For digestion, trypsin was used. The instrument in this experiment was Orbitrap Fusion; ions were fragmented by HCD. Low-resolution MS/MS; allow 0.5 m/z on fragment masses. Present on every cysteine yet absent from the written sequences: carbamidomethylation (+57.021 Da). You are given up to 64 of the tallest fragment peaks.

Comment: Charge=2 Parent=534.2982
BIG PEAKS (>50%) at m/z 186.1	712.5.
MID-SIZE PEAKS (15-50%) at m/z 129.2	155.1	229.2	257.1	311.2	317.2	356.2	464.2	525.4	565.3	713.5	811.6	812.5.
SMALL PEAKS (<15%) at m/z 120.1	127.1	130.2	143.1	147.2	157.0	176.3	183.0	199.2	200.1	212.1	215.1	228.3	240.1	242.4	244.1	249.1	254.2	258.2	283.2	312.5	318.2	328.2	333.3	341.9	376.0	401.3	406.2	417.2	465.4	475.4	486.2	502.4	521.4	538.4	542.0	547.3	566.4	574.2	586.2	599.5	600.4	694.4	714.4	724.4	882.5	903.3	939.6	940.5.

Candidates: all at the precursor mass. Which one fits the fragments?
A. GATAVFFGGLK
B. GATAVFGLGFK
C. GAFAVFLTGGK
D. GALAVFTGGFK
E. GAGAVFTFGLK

E (GAGAVFTFGLK). Ion types: b and y; matched: 7 for A, 6 for B, 5 for C, 5 for D and 14 for E.

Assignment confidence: 99%
Interpreted peaks: y1 at 147.2, y3 at 317.2, y4 at 464.2, y5 at 565.3, y6 at 712.5, y7 at 811.6, y8 at 882.5, y9 at 939.6, b2 at 129.2, b3 at 186.1, b4 at 257.1, b5 at 356.2, y5-H2O at 547.3, y6-H2O at 694.4, b4-NH3 at 240.1, a4 at 229.2, a5 at 328.2, p-H2O++ at 525.4, imm. F at 120.1, y5 isotope at 566.4, y6 isotope at 713.5, y7 isotope at 812.5